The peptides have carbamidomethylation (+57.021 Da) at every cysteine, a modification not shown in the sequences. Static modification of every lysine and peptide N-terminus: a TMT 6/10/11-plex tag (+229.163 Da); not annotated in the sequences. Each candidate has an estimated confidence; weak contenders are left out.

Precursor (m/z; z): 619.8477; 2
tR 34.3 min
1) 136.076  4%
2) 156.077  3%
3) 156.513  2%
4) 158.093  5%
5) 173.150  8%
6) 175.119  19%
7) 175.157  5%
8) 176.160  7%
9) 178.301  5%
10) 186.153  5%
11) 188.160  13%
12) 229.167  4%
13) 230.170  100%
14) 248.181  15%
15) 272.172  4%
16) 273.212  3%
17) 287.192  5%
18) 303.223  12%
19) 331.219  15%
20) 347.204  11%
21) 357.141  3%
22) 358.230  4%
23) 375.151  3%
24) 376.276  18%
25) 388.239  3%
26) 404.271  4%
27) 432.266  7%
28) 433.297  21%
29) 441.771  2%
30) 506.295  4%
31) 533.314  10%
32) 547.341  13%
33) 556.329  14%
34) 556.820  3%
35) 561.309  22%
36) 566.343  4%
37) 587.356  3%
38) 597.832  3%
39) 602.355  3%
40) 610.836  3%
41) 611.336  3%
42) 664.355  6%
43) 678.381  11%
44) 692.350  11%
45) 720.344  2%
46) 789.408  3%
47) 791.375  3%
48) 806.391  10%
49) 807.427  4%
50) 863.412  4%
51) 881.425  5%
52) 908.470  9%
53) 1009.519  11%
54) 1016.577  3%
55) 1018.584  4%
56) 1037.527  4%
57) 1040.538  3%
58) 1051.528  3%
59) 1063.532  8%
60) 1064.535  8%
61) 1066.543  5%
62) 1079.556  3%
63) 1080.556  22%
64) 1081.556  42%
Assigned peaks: 376.276 -> y1, 433.297 -> y2, 547.341 -> y3, 678.381 -> y4, 807.427 -> y5, 908.470 -> y6, 331.219 -> b1, 432.266 -> b2, 561.309 -> b3, 692.350 -> b4, 806.391 -> b5, 863.412 -> b6, 789.408 -> y5-H2O, 303.223 -> a1, 404.271 -> a2, 533.314 -> a3, 664.355 -> a4, 610.836 -> p-H2O^2, 611.336 -> p-NH3^2, 230.170 -> tag ion
Best match: TTEMNGK
Estimated probability: 99%
Close rivals: none
Theoretical neutral mass: 1237.6742 Da
Backbone bonds with an ion: 6 of 6
Observed mass: 1237.681 Da
Specificity: one end was not made by the enzyme

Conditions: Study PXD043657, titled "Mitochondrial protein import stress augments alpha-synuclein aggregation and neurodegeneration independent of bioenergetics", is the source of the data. Species of origin: Mus musculus. Proteins were proteolysed with trypsin. Instrument = Orbitrap Fusion Lumos.